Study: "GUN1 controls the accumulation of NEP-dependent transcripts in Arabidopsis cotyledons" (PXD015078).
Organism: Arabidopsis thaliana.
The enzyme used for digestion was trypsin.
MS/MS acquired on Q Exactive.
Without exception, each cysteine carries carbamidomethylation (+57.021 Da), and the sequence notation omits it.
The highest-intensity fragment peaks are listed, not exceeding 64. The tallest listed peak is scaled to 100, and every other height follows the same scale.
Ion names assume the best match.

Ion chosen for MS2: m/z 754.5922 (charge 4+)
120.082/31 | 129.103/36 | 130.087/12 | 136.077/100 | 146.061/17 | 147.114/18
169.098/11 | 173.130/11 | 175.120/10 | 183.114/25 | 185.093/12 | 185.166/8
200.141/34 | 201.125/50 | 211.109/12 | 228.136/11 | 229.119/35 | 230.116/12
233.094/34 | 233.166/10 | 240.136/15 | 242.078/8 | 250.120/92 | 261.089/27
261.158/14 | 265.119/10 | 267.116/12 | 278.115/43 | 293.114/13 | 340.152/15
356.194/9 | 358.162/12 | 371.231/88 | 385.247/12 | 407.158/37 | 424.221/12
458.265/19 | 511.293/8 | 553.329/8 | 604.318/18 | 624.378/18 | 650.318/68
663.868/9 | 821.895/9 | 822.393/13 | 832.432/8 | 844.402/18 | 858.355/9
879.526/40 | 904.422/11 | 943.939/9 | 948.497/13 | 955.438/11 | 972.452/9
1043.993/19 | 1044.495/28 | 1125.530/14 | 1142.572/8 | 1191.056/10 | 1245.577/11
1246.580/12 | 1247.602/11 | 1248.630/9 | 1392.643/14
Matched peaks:
147.114	y1 +K
261.158	y2 +N
424.221	y3 +Y
650.318	y5 +PE
844.402	y7 +GH
972.452	y8 +Q
1245.577	y10 +CI
1392.643	y11 +F
821.895	y13^2 +HL
943.939	y15^2 +ED
1043.993	y17^2 +SI
1125.530	y18^2 +Y
1191.056	y19^2 +M
278.115	b2 +NY
407.158	b3 +E
129.103	y1-H2O
130.087	y1-NH3
955.438	y8-NH3
261.089	b2-NH3
250.120	a2
173.130	int SI-CO
183.114	int SI-H2O
201.125	int SI
211.109	int EV-H2O
229.119	int EV
265.119	int YE-CO
293.114	int YE
340.152	int EVE-H2O
358.162	int EVE
120.082	imm. F
136.077	imm. Y
822.393	y13^2 isotope
1044.495	y17^2 isotope
1246.580	y10 isotope
Putative peptide: NYEVEMYSIEDHLFCIQGHPEYNK (almost certain, 99%)
Formula: C134H191N33O43S2 | Protein: Gamma-glutamyl peptidase 1 (GGP1, Q9M0A7) | Residues: 174-197 | Precursor neutral mass: 3014.340 Da